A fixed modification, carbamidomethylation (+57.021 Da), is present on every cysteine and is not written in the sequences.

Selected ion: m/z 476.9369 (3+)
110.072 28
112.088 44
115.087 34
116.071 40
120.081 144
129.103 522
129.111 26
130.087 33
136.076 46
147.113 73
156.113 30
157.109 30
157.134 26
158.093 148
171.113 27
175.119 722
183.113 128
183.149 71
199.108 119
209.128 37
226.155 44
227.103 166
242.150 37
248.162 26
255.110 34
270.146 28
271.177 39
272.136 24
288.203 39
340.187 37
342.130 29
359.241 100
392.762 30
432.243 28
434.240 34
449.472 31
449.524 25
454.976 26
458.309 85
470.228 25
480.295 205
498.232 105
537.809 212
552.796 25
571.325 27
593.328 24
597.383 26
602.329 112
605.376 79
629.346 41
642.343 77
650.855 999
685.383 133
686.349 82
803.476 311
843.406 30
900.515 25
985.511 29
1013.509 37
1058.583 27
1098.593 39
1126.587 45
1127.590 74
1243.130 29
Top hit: KPEDRPTFVALR (confidence 99%)
Mods: none
Theoretical neutral mass: 1427.7885 Da
Mass error: +0.3 ppm
Intensity explained: 66%
Bond coverage: 10 of 11
Protein match: Activated CDC42 kinase 1 (TNK2, Q07912)
Position in protein: 371-382
Taxon: Homo sapiens
Peak labels: imm(R-17) (112.088); imm(F) (120.081); y1-18 (157.109); y1-17 (158.093); int. VA (171.113); y1 (175.119); int. PT (199.108); b2-17 (209.128); b2 (226.155); b4-17^2 (227.103); y2-17 (271.177); int. DR (272.136); y2 (288.203); int. PED (342.130); y3 (359.241); y11^3 (434.240); y4 (458.309); b4 (470.228); y8^2 (480.295); int. PEDR (498.232); y9^2 (537.809); y10-18^2 (593.328); y10^2 (602.329); y5 (605.376); y11-17^2 (642.343); y11^2 (650.855); y7 (803.476)

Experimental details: Taxon: Homo sapiens. The technique used to fragment the peptides was HCD.